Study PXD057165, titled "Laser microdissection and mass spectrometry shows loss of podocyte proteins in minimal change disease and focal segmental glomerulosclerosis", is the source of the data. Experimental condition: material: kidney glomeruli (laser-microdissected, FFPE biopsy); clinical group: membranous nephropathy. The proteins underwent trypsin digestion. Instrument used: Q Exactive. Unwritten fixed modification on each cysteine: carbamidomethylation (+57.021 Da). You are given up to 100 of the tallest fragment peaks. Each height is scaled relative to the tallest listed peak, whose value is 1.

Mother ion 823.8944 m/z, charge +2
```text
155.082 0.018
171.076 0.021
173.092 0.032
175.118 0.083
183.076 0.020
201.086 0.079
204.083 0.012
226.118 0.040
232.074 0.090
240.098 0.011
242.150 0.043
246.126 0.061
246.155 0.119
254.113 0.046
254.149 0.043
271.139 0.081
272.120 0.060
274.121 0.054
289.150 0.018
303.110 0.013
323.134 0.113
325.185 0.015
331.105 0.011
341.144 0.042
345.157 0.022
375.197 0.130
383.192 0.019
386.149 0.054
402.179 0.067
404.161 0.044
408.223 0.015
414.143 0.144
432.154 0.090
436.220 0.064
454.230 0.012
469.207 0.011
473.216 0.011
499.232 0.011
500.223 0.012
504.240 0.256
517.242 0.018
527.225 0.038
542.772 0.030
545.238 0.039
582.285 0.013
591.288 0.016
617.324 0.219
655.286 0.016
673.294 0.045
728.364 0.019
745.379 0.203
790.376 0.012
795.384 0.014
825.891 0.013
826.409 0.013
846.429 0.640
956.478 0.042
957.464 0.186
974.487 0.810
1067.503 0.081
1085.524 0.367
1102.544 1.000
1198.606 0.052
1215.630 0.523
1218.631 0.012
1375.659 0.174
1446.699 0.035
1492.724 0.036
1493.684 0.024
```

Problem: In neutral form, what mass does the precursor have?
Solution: 1645.774 Da, where the mass equals 2 times (m/z − 1.00728).

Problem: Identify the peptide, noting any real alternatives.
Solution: EAACLQQTQIEEAR - confident, 99%

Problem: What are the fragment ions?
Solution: 173.092 a(2), 175.118 y(1), 183.076 b(2)-H2O, 201.086 b(2), 232.074 internal AC, 242.150 internal LQ, 246.126 internal CL-CO, 246.155 y(2), 254.113 b(3)-H2O, 272.120 b(3), 274.121 internal CL, 303.110 internal AAC, 345.157 internal ACL, 375.197 y(3), 402.179 internal CLQ, 404.161 a(4), 414.143 b(4)-H2O, 432.154 b(4), 473.216 internal ACLQ, 504.240 y(4), 517.242 a(5), 527.225 b(5)-H2O, 542.772 y(9)-H2O++, 545.238 b(5), 617.324 y(5), 655.286 b(6)-H2O, 673.294 b(6), 745.379 y(6), 846.429 y(7), 956.478 y(8)-H2O, 957.464 y(8)-NH3, 974.487 y(8), 1085.524 y(9)-NH3, 1102.544 y(9), 1198.606 y(10)-NH3, 1215.630 y(10), 1375.659 y(11), 1446.699 y(12)

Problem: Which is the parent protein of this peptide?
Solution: Agrin (AGRN, O00468), residues 647 to 660.

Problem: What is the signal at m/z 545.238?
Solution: Peak at m/z 545.238, assigned b(5): the first 5 residues (EAACL), charge 1+.

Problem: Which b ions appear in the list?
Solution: b2, b3, b4, b5 and b6.